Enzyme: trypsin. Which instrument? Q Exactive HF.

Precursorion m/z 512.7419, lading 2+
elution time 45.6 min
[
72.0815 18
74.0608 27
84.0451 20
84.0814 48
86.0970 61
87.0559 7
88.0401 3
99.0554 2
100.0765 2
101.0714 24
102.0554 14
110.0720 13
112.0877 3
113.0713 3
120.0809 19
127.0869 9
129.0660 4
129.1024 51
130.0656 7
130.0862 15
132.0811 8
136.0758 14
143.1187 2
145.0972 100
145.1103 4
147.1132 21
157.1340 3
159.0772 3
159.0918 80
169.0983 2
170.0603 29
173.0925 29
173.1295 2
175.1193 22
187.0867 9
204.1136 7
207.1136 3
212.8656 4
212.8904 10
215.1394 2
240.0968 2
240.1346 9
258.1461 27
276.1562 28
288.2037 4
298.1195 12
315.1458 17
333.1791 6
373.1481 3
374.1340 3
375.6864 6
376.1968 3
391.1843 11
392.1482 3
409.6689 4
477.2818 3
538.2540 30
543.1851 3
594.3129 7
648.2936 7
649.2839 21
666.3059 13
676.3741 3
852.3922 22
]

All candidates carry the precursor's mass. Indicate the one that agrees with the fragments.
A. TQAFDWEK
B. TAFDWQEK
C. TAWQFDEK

The answer is C, TAWQFDEK.

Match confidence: confident
Fragment annotation:
  147.1132 y1
  276.1562 y2
  391.1843 y3
  538.2540 y4
  666.3059 y5
  852.3922 y6
  173.0925 b2
  129.1024 y1-H2O
  130.0862 y1-NH3
  258.1461 y2-H2O
  648.2936 y5-H2O
  649.2839 y5-NH3
  74.0608 a1
  145.0972 a2
  315.1458 int WQ
  374.1340 int FDE-H2O
  392.1482 int FDE
  84.0451 imm. E-H2O
  84.0814 imm. K-NH3
  88.0401 imm. D
  101.0714 imm. Q
  102.0554 imm. E
  120.0809 imm. F
  159.0918 imm. W